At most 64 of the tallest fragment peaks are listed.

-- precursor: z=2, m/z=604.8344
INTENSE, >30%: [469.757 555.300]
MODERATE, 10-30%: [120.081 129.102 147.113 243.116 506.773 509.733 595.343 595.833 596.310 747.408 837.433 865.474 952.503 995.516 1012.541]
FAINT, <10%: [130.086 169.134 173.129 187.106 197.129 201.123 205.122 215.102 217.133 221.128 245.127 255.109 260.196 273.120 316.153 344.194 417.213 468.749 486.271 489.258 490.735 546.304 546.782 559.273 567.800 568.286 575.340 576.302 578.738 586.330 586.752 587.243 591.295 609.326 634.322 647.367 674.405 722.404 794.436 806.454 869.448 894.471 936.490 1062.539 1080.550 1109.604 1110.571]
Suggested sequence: VPFAFKWWK (near certain)
Modifications: none; Precursor mass error: +0.0 ppm; Share of listed intensity explained: 45%; Precursor neutral mass: 1207.654 Da
Interpreted peaks: 120.081 [imm F], 129.102 [y(1)-H2O], 130.086 [y(1)-NH3], 147.113 [y(1)], 169.134 [a(2)], 197.129 [b(2)], 217.133 [int(PF-CO)], 245.127 [int(PF)], 344.194 [b(3)], 506.773 [y(7)++], 555.300 [y(8)++], 595.833 [precursor-H2O++], 647.367 [y(4)], 794.436 [y(5)], 865.474 [y(6)], 995.516 [y(7)-NH3], 1012.541 [y(7)], 1109.604 [y(8)]

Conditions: Conditions of this sample: run type: standard. Fragmentation type: HCD. The peptides are synthetic standards.